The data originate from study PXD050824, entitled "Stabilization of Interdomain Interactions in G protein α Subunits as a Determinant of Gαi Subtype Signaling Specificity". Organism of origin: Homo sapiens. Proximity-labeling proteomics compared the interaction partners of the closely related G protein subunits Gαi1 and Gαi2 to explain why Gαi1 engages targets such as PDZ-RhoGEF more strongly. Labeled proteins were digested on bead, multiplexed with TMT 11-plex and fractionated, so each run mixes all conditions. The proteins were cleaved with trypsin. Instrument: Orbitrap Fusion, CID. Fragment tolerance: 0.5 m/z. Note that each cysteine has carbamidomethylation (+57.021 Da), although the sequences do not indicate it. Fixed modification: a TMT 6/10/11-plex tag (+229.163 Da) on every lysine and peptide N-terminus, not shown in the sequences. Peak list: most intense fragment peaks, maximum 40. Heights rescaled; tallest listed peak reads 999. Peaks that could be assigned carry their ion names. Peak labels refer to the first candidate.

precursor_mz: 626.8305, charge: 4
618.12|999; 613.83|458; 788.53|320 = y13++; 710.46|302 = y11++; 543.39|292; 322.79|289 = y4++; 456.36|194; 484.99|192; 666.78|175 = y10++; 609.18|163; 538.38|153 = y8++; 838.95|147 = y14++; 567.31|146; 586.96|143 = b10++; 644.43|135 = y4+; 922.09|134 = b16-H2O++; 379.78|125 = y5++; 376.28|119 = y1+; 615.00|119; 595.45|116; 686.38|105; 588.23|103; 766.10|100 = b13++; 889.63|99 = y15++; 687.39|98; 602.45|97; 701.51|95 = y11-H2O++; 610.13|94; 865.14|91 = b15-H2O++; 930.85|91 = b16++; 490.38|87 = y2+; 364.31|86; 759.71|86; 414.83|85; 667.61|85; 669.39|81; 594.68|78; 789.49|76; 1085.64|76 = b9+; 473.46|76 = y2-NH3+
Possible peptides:
1. GIQQATTGVSQETSENPGNK - secure
Mods: only the fixed ones; Calculated mass: 2503.2920 Da; Intensity explained: 42%; Cleavages seen: 11 of 19; Observed mass: 2503.293 Da